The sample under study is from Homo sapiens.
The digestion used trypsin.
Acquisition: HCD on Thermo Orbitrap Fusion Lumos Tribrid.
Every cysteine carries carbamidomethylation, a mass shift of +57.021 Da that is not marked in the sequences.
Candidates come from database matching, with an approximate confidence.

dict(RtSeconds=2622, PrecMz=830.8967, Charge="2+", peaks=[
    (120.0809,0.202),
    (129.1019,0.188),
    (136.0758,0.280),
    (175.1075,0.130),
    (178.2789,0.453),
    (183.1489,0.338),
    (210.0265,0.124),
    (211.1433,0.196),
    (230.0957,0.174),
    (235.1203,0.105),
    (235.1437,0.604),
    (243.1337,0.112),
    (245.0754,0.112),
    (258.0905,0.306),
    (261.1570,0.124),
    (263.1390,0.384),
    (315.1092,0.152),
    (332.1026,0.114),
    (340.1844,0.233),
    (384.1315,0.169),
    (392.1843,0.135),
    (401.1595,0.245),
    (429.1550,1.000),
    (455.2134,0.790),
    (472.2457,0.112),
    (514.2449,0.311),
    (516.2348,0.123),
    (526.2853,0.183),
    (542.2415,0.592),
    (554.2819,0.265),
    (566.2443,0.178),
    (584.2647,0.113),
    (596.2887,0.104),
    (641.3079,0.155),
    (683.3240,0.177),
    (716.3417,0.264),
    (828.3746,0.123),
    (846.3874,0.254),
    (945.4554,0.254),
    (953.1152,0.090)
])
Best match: YVEPIEDVPCGNIVG
Conf.: 85%
Competing matches: nothing close
Molecular formula: C73H113N17O25S | Theoretical neutral mass: 1659.7814 Da | Intensity explained: 57% | Cleavages seen: 5 of 14 | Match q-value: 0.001 | Cleavage: one end was not made by the enzyme | Residues whose order the peaks leave open: Y1-V2, P4-D7, P9-I13, V14-G15
Peak annotations: 136.0758 is Imm-Y | 175.1075 is y2 | 235.1437 is a2 | 263.1390 is b2 | 315.1092 is int. PCG | 332.1026 is int. CGN | 340.1844 is int. EPI | 392.1843 is b3 | 429.1550 is int. PCGN | 455.2134 is int. PIED | 542.2415 is int. PCGNI | 554.2819 is int. PIEDV | 641.3079 is int. PCGNIV | 716.3417 is y7 | 828.3746 is b7-H2O | 846.3874 is b7 | 945.4554 is b8